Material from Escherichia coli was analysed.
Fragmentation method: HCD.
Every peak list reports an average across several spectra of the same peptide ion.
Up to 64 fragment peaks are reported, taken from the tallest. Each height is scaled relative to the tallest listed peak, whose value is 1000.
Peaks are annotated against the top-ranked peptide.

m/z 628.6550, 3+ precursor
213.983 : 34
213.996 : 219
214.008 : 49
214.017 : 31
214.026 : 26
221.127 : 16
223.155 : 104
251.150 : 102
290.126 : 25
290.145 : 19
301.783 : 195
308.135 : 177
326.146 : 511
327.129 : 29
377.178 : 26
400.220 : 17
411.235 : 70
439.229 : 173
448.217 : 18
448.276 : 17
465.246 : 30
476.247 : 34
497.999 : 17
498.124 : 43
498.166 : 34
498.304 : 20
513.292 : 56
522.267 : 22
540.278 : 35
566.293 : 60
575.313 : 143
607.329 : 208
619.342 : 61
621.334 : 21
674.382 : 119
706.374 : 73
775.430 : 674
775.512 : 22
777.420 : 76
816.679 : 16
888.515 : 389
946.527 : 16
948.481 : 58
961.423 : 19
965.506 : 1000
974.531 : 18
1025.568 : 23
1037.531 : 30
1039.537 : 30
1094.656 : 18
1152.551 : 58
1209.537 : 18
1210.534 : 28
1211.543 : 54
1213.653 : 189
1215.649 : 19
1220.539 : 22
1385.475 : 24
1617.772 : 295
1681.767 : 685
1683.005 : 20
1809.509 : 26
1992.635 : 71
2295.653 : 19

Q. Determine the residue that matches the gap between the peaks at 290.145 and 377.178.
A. The difference is 87.033, which corresponds to serine (S), residue mass 87.032.

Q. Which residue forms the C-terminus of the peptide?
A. The residue is arginine (R).

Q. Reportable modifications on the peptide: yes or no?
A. Yes, list phosphorylation on T5 and phosphorylation on S6.

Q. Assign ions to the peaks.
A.
mz,ion
775.430,y(7)
888.515,y(8)
575.313,y(5)
674.382,y(6)
513.292,y(9)++
476.247,y(4)
377.178,y(3)
1025.568,y(9)
290.145,y(2)

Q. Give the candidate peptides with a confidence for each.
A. ILKRT[+79.9663]S[+79.9663]HITVVVSDR
Probability: 0.99

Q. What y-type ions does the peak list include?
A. y2, y3, y4, y5, y6, y7, y8 and y9.